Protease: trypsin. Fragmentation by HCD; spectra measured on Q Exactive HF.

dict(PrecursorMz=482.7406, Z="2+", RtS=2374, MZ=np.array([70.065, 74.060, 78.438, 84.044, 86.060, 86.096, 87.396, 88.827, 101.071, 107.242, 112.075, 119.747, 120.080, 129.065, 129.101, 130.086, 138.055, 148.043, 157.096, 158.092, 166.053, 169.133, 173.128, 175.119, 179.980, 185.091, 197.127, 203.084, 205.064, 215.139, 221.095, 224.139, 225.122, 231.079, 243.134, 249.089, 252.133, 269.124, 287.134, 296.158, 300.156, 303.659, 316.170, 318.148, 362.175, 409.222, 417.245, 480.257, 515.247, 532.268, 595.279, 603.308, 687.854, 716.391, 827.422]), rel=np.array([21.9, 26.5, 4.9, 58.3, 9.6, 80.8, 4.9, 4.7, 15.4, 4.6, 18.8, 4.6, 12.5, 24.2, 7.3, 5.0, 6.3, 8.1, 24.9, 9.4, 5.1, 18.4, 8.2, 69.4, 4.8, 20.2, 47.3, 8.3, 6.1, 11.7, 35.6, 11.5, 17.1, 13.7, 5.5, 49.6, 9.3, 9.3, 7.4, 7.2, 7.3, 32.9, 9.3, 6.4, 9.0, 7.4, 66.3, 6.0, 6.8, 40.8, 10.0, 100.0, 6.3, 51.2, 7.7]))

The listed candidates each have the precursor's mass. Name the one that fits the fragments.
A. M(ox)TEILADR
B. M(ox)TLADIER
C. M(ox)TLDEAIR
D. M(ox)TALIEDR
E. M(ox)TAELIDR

M(ox)TLADIER, candidate B.

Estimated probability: 0.99
Annotated peaks: 175.12 y1, 417.25 y3, 532.27 y4, 603.31 y5, 716.39 y6, 409.22 y7²⁺, 249.09 b2, 362.18 b3, 158.09 y1-NH3, 287.13 y2-NH3, 515.25 y4-NH3, 185.09 b2-CH4SO, 231.08 b2-H2O, 221.10 a2, 197.13 internal TL-H2O, 215.14 internal TL, 225.12 internal IE-H2O, 243.13 internal IE, 300.16 internal LAD, 74.06 imm(T), 84.04 imm(E-H2O), 86.10 imm(L/I)